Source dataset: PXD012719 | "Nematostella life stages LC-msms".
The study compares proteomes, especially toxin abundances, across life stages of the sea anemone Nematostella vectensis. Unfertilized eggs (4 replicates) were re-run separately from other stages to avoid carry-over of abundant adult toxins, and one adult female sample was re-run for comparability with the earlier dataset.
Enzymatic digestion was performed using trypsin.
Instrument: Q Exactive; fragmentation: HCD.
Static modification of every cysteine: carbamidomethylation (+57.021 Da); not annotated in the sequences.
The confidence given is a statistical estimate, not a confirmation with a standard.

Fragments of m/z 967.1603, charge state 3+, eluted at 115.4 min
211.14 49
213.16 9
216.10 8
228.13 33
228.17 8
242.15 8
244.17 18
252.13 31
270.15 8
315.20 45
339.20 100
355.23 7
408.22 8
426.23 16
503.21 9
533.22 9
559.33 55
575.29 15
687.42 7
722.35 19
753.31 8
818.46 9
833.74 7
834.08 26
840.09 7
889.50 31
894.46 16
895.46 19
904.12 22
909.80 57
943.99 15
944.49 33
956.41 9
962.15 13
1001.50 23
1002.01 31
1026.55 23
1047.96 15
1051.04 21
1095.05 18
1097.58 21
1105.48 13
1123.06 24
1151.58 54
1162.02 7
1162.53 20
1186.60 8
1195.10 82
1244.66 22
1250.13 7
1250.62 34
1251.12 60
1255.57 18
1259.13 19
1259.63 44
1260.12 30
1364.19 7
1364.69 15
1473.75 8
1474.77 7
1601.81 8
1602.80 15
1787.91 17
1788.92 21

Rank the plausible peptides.
1. ATPLQSGGSVDVSVEEVFAHAMKPFPAK (near certain)

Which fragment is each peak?
211.14: PL internal
216.10: QS internal
242.15: a3
252.13: b3-H2O
270.15: b3
315.20: y3
339.20: PLQ internal
426.23: PLQS internal
559.33: y5
687.42: y6
818.46: y7
889.50: y8
894.46: y16++
909.80: y26+++
943.99: y17++
1001.50: y18++
1002.01: y18++ iso1
1026.55: y9
1051.04: y19++
1097.58: y10
1123.06: y21++
1151.58: y22++
1186.60: y23-NH3++
1195.10: y23++
1244.66: y11
1250.13: y24-H2O++
1250.62: y24-NH3++
1251.12: y24-NH3++ iso1
1259.13: y24++
1259.63: y24++ iso1
1364.19: y26++
1364.69: y26++ iso1
1601.81: y14
1602.80: y14 iso1
1787.91: y16
1788.92: y16 iso1